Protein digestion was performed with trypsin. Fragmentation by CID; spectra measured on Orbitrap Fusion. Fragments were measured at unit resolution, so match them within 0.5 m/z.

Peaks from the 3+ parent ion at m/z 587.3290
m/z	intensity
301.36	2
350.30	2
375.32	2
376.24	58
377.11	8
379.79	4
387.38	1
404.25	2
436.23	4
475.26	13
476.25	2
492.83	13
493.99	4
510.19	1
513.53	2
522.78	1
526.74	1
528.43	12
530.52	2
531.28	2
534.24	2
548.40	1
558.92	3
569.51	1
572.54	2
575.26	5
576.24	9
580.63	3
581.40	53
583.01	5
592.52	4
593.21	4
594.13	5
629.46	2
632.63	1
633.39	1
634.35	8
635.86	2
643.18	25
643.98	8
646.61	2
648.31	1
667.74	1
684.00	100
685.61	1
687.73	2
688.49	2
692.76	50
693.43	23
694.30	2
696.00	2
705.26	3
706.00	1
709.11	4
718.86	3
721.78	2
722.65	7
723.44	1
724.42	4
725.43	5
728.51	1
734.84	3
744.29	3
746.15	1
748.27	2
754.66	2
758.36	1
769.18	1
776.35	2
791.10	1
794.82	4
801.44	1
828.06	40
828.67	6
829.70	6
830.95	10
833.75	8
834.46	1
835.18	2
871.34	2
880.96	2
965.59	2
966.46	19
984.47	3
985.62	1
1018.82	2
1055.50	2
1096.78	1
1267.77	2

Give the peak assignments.
376.24 (y1), 475.26 (y2), 576.24 (y3), 705.26 (y4), 776.35 (y5), 724.42 (b4), 871.34 (b5), 984.47 (b6), 492.83 (b6²⁺), 1055.50 (b7), 528.43 (b7²⁺), 643.18 (b9²⁺), 692.76 (b10²⁺), 966.46 (b6-H2O), 634.35 (b9-H2O²⁺), 684.00 (b10-H2O²⁺), 581.40 (parent-H2O³⁺), 377.11 (y1 iso1), 476.25 (y2 iso1), 985.62 (b6 iso1)

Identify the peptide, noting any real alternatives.
(+229.16)-MESFFLAETVK(+229.16)
Assignment confidence: confident
Alternatives: -